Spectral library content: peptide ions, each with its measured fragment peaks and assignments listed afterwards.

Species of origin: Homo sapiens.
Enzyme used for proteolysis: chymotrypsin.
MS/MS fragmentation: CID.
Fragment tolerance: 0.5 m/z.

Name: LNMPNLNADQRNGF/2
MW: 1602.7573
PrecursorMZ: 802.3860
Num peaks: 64
427.3 56
445.4 82
493.3 75 y4
614.7 57
615.3 118
616.0 56
621.3 179 y5
623.5 451 y11^2
671.4 106
677.4 80
678.3 53
680.1 67
681.4 186
683.2 109 b6
689.0 516 y12^2
689.9 65
691.4 55
703.2 132
706.7 49
711.5 84
712.9 77
716.0 55
719.7 148
720.5 52
725.4 53
726.5 51
727.6 50
736.5 196
737.6 67
745.4 78
752.5 60
756.2 88
757.3 65
758.5 134
759.2 58
761.1 56
762.3 64
765.1 76
767.0 53
769.8 176
770.6 102
771.4 51
776.8 74
780.2 99 b7-NH3
784.4 999
785.5 205
788.8 61
790.2 81
793.2 204 prec-H2O^2
793.9 237
832.0 118
865.0 76
903.5 64
921.4 150 y8
922.5 94 y8 13C
956.1 136
974.6 52
983.5 78 b9
1001.4 52
1016.2 49
1034.5 53 y9
1087.7 54
1245.6 309 y11
1246.6 75 y11 13C
P(correct): 0.99

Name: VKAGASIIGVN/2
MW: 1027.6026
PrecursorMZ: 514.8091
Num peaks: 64
228.2 94 b2
229.2 47
253.0 49
289.2 103 y3
315.3 53
334.2 90
346.2 101
383.2 54
384.2 125 y4-H2O
390.9 84
399.5 211
400.3 124
402.2 213 y4
407.4 177
419.3 77
427.3 166 b5
434.9 195
439.9 98
446.8 76
448.8 153
449.6 69
452.4 48
456.3 51
465.4 63 y10^2
470.2 60
472.0 220
477.6 165
483.2 48
496.4 81
497.2 163 b6-NH3
498.3 202 y5-NH3
499.4 87 y5-NH3 13C
501.7 67
502.8 92
505.7 432 prec-H2O^2
506.3 452
507.3 50
508.3 71
509.2 425
561.4 62
572.2 108
578.3 63
601.5 57
602.4 95 y6
626.4 65
627.4 321 b7
628.6 78
629.8 272
630.4 128
641.5 76
665.4 78
669.4 74
682.4 101
683.5 85
716.0 95
740.5 622 b8
741.4 134 b8 13C
783.5 64 y9-H2O
785.4 56
797.5 274 b9
801.4 404 y9
802.4 82 y9 13C
896.6 999 b10
897.5 252 b10 13C
P(correct): 0.99

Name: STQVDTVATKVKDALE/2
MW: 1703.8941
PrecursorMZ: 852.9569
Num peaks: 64
276.1 176
557.3 131
558.3 145 y5-NH3
575.3 102 y5
643.4 82
653.4 96
655.5 77
671.4 359
672.4 166
674.3 79 y6
687.4 114 b13^2
703.5 66 a7
704.4 380
705.4 110
713.5 117 b7-H2O
715.4 70
721.3 81
722.3 63
723.0 127 b14^2
731.4 96 b7
738.5 75
742.7 65
750.3 66
754.0 999
756.5 130
761.6 72
765.3 63
770.6 117
771.7 66
779.6 233 b15^2
781.8 71
792.2 71
802.5 152 y7 or b8
807.4 85
809.4 81
825.6 67
827.5 211
828.6 98
832.3 66
834.7 241
835.5 215
841.1 71
843.8 319 prec-H2O^2
844.4 71
903.5 174 b9 or y8
926.6 90
974.5 217 y9
1001.6 353
1002.6 148
1027.6 73
1044.5 98
1073.6 71 y10
1130.0 66
1130.7 264 b11
1131.7 75 b11 13C
1142.6 95
1148.6 231
1149.6 82
1174.7 119 y11
1258.7 74 b12
1289.7 92 y12
1358.7 69
1429.8 475
1430.8 206
P(correct): 0.99

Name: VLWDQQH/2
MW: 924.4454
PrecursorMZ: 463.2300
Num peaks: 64
185.2 184 a2
213.2 191 b2
221.2 22
240.2 46
262.2 51
263.2 77
267.5 40
305.8 31
331.8 112
332.8 53
341.3 254
348.6 76
350.3 52
354.3 28
355.2 108
357.3 233 y5^2
364.3 22
368.2 34
374.0 22
377.0 94
378.0 24
397.2 23
398.0 23
399.3 35 b3
403.2 23
411.9 165
413.9 105 y6^2
418.7 22
419.4 27
420.7 35
427.9 52
434.3 74
435.3 31
440.5 49
445.2 153
446.2 44
451.7 152
454.1 84 prec-H2O^2
454.9 65
502.3 95
514.3 32 b4
516.8 42
527.2 120 y4
529.3 43
531.2 25
534.3 74
535.4 21
545.0 42
549.3 406
550.2 27
557.7 66
566.3 103
580.0 29
593.3 35
610.3 107
611.4 37
642.4 33 b5
644.4 25
662.4 330
692.4 26
709.4 278
713.3 999 y5
714.3 213 y5 13C
826.4 23 y6
P(correct): 0.99